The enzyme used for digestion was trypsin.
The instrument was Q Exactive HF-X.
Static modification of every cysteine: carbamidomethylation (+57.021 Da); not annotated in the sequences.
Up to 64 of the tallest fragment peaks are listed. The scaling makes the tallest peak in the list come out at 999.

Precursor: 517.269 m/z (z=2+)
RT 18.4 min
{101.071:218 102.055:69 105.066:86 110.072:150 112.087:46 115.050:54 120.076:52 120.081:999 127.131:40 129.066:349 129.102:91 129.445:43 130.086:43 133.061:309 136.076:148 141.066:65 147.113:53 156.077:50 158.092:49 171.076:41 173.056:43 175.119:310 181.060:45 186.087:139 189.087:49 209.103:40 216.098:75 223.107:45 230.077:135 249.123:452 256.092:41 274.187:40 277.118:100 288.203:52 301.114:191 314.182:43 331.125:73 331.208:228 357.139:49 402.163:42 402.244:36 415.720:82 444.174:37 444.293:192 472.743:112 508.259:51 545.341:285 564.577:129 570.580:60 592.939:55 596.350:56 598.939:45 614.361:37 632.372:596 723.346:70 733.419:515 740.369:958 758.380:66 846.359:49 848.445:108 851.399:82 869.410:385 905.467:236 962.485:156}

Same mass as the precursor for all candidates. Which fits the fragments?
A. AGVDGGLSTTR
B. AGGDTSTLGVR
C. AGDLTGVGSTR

Candidate B. Matches (b and y ions) = 5 for A, 14 for B and 5 for C.

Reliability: 0.99
Identified fragments:
101.07,a(2)
112.09,immonium R-NH3
115.05,int GG
129.07,b(2)
158.09,a(3)
171.08,int TS-H2O
173.06,int GD
175.12,y(1)
186.09,b(3)
189.09,int TS
230.08,int GGD
274.19,y(2)
301.11,b(4)
314.18,y(3)-NH3
331.13,int GGDT
331.21,y(3)
402.16,b(5)
415.72,y(8)-H2O++
444.29,y(4)
472.74,y(10)-H2O++
508.26,parent-H2O++
545.34,y(5)
614.36,y(6)-H2O
632.37,y(6)
733.42,y(7)
848.45,y(8)
905.47,y(9)
962.49,y(10)